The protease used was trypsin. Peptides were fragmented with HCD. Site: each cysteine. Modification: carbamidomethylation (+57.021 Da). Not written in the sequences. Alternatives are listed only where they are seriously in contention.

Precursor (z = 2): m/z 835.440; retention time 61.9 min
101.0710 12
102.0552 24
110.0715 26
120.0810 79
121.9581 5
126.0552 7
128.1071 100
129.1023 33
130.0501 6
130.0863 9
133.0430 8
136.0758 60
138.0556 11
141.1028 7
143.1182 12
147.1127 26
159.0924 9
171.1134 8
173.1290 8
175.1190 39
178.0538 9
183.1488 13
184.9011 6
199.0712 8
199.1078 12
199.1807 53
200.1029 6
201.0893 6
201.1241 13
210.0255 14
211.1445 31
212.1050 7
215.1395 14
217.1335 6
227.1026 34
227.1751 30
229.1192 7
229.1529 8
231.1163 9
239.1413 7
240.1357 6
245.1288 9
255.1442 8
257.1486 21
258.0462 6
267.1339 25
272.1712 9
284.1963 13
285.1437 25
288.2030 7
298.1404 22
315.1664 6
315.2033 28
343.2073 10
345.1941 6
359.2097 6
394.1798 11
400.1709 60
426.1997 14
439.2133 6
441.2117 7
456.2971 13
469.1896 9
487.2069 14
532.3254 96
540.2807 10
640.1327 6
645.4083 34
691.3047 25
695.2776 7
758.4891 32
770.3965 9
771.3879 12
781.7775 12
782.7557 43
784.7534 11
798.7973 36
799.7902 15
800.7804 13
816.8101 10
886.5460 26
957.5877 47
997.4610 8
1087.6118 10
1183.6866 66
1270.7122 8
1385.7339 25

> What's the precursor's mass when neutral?
Result 1668.865 Da; calc: (m/z − 1.00728) × 2.

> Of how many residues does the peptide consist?
Residue count: 14.

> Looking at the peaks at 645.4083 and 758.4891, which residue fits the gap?
The separation is 113.0808, consistent with leucine or isoleucine (L/I) at residue mass 113.0841.

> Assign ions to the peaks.
175.1190: y1 +R | 288.2030: y2 +L | 532.3254: y4 +PF | 645.4083: y5 +L | 758.4891: y6 +I | 886.5460: y7 +Q | 957.5877: y8 +A | 1183.6866: y10 +PE | 1270.7122: y11 +S | 1385.7339: y12 +D | 285.1437: b2 +(ac)-IE | 400.1709: b3 +D | 487.2069: b4 +S | 267.1339: b2-H2O | 469.1896: b4-H2O | 695.2776: b6-H2O | 128.1071: a1 | 257.1486: a2 | 183.1488: LP-CO internal | 199.1078: PE-CO internal | 199.1807: IL-CO internal | 200.1029: AQ internal | 211.1445: LP internal | 217.1335: PF-CO internal | 227.1026: PE internal | 227.1751: IL internal | 245.1288: PF internal | 298.1404: PEA internal | 426.1997: PEAQ internal | 101.0710: Imm-Q | 102.0552: Imm-E | 120.0810: Imm-F

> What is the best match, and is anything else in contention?
(ac)-IEDSPEAQILPFLR
Estimated confidence: 99%
Not ruled out: none